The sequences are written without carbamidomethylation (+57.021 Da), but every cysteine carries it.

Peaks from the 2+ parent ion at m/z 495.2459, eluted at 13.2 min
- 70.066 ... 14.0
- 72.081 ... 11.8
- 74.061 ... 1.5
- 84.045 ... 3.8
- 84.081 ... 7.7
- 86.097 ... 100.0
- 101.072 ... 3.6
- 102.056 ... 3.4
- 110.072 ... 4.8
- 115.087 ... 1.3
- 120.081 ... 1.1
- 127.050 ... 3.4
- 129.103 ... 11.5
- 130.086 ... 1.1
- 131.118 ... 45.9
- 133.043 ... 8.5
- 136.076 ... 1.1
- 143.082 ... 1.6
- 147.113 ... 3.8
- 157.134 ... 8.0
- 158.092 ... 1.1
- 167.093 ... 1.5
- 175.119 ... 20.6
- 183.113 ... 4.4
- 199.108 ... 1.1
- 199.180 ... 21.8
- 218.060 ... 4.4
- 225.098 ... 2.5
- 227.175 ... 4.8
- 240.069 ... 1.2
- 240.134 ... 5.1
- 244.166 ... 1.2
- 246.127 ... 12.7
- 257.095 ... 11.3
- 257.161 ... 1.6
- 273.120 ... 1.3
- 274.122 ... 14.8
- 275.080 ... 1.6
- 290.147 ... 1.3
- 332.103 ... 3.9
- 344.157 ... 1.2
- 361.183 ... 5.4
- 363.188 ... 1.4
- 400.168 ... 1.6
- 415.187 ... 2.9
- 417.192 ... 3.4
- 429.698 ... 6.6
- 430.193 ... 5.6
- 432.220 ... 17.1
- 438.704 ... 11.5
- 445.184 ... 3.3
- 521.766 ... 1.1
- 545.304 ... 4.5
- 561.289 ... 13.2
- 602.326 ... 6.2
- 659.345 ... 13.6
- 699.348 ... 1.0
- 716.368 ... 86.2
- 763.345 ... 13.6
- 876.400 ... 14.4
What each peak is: y1 +R (175.119); y2 +D (290.147); y3 +A (361.183); y4 +A (432.220); y5 +I (545.304); y6 +G (602.326); y7 +G (659.345); y8 +G (716.368); y9 +C (876.400); y9 2+ (438.704); b2 +LC (274.122); b5 +GGG (445.184); y1-NH3 (158.092); y2-NH3 (273.120); y3-NH3 (344.157); y8-NH3 (699.348); y9-H2O 2+ (429.698); y9-NH3 2+ (430.193); a2 (246.127); a5 (417.192); AA-CO internal (115.087); AA internal (143.082); CG internal (218.060); CGG internal (275.080); CGGG internal (332.103); imm(L/I) (86.097); imm(C(cam)) (133.043)
Likeliest peptide: LCGGGIAADR
Confidence: 0.99
Mods: only the fixed ones; Monoisotopic mass: 988.4760 Da; Mass error: +1.2 ppm; Matched intensity: 62%; Species: Homo sapiens; Observed mass: 988.477 Da

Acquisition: The sample material stems from Homo sapiens. Sample details: run type: fraction series; strain: MHCC97H; material: cells; health: hepatocellular carcinoma; method: Q Exactive, data-dependent LC-MS/MS; fraction: fraction 22. Tandem mass spectra were obtained by HCD.